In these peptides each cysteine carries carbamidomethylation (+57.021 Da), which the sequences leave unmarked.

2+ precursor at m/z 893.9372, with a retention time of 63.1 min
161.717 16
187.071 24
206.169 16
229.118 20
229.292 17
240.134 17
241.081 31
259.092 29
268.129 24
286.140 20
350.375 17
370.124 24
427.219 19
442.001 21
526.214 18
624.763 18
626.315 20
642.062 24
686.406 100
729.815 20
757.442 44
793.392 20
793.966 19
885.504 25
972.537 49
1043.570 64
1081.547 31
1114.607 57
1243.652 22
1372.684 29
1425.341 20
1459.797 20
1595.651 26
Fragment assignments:
* 686.41 = y6
* 757.44 = y7 +A
* 885.50 = y8 +Q
* 972.54 = y9 +S
* 1043.57 = y10 +A
* 1114.61 = y11 +A
* 1243.65 = y12 +E
* 1372.68 = y13 +E
* 187.07 = b2 +EG
* 286.14 = b3 +V
* 268.13 = b3-H2O
* 526.21 = b5-H2O
* 229.12 = internal VE
* 241.08 = internal EE-H2O
* 259.09 = internal EE
* 427.22 = internal PTEV
Hits: {"EGVEEEAASQAPTEVIK": "99%"}
PTMs: none
Explained intensity: 63%
Bonds covered: 10 of 16
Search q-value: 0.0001
Protein match: Kelch domain containing 4 (KLHDC4, A0A671UUZ0)
Location: 378-394
Protein's organism: Sparus aurata
Neutral mass: 1785.860 Da

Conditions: The sample was prepared from Sparus aurata. Conditions of this sample: material: skin mucus; treatment: hypoxia. Protein digestion was performed with trypsin. Data acquired on Q Exactive.